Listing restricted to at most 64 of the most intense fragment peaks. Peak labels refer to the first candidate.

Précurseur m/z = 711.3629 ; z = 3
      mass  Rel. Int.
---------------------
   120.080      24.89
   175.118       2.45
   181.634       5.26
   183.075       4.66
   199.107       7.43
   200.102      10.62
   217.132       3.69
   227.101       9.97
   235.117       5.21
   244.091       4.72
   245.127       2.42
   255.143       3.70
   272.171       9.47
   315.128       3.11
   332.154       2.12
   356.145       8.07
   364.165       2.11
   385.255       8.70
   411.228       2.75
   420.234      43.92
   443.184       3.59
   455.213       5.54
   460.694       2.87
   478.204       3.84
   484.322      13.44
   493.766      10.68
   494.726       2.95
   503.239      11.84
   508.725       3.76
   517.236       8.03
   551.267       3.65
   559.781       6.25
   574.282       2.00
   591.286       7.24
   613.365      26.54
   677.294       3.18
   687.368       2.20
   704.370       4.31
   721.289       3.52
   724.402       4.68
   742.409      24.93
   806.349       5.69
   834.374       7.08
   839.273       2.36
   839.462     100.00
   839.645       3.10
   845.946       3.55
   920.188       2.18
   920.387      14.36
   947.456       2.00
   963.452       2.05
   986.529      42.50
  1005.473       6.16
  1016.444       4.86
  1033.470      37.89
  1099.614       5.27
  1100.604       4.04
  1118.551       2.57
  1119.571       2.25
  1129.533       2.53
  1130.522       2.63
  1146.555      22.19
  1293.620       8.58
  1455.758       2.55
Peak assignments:
175.12  y1
272.17  y2
385.26  y3
484.32  y4
613.37  y5
742.41  y6
839.46  y7
420.23  y7(2+)
986.53  y8
493.77  y8(2+)
1099.61  y9
200.10  b2
315.13  b3
443.18  b4
677.29  b6
806.35  b7
920.39  b8
460.69  b8(2+)
1033.47  b9
517.24  b9(2+)
1146.56  b10
1293.62  b11
255.14  y2-17
724.40  y6-18
411.23  y7-18(2+)
183.08  b2-17
1016.44  b9-17
508.73  b9-17(2+)
1129.53  b10-17
1005.47  a9
1118.55  a10
199.11  internal-PE-28
217.13  internal-FP-28
227.10  internal-PE
235.12  internal-PH
244.09  internal-QD
245.13  internal-FP
356.15  internal-PEE
455.21  internal-PEEV
478.20  internal-DQPH
591.29  internal-PHENL
704.37  internal-PHENLI
120.08  Imm-F
Proposed sequence: AQDQPHENLIFPEEVLPR [almost certain]
Chemical formula: C95H146N26O30
Calculated monoisotopic mass: 2131.0698 Da
Precursor error: -1.4 ppm
Share of listed intensity explained: 88%
Bonds covered: 15 of 17
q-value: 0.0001
Source protein: Photosystem II D2 protein (psbD, P56761)
Location: 332-349
Species: Arabidopsis thaliana
Observed mass: 2131.067 Da

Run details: The origin of the sample is Arabidopsis thaliana. Sample conditions: genotype: DCS1 overexpression (YFP tag); treatment: immunoprecipitation bait DCS1 (YFP tag). Proteolytic enzyme: trypsin. Tandem mass spectra were obtained on Orbitrap Fusion by means of HCD fragmentation.